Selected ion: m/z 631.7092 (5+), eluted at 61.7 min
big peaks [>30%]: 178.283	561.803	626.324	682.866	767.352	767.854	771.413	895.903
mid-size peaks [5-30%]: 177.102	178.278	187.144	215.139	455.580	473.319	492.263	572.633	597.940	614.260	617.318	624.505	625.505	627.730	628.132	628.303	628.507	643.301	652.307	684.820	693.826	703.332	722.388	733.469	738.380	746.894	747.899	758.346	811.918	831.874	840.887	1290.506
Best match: GFPYRDTHEVTTEEQIEEEMFLGLRK
ID confidence: probable, 90%
Runners-up: -
Mods: none
Calculated monoisotopic mass: 3153.5077 Da
Mass error: +0.6 ppm
Intensity explained: 60%
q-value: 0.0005
Taxon: Bacillus subtilis
Stretches of unproven order: G1-T11, T12-E13, E18-M20, F21-L22, G23-K26
Annotated peaks: {"y10^2": 626.324, "y11^2": 682.866, "b13^2 iso1": 767.854, "b15^2": 895.903, "b13^2": 767.352, "y9^2": 561.803, "b14^2": 831.874, "y10-H2O^2": 617.318, "y12^2": 746.894, "y4": 473.319, "b12-H2O^2": 693.826, "a2": 177.102, "precursor-NH3^5 iso1": 628.507, "b13-H2O^2": 758.346, "precursor-NH3^5": 628.303, "b11-H2O^2": 643.301, "y12-NH3^2": 738.380, "b11^2": 652.307, "y11^3": 455.580, "y6": 733.469}

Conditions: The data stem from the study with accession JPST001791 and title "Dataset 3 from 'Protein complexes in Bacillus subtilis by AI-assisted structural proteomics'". The sample under study is from Bacillus subtilis subsp. subtilis str. 168. Sample details: strain: 168; material: cells, soluble proteome; treatment: in-cell crosslinking with DSSO; extract: crosslinked peptides enriched by cation exchange and size exclusion chromatography. Cleavage enzyme: trypsin. MS instrument: Orbitrap Fusion Lumos.